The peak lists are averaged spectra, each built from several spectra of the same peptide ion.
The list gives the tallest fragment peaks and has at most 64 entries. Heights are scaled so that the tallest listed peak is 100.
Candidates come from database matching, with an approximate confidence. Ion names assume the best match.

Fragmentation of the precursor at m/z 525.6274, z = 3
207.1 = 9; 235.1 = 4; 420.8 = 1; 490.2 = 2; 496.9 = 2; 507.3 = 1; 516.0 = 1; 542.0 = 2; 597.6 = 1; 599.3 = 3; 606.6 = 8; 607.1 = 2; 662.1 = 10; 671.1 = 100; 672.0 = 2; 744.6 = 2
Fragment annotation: 207.1 a2, 235.1 b2, 496.9 y12³⁺, 542.0 y9²⁺, 599.3 y5, 606.6 y10²⁺, 662.1 y11-H2O²⁺, 671.1 y11²⁺, 744.6 y12²⁺
Candidate: SFEELELKPELLK [0.99]
Formula: C73H119N15O23
Matched intensity: 93%
Bond coverage: 5 of 12
Protein's organism: Schizosaccharomyces pombe

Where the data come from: Sample: Schizosaccharomyces pombe. Acquired with CID fragmentation. Low-resolution MS/MS; allow 0.5 m/z on fragment masses.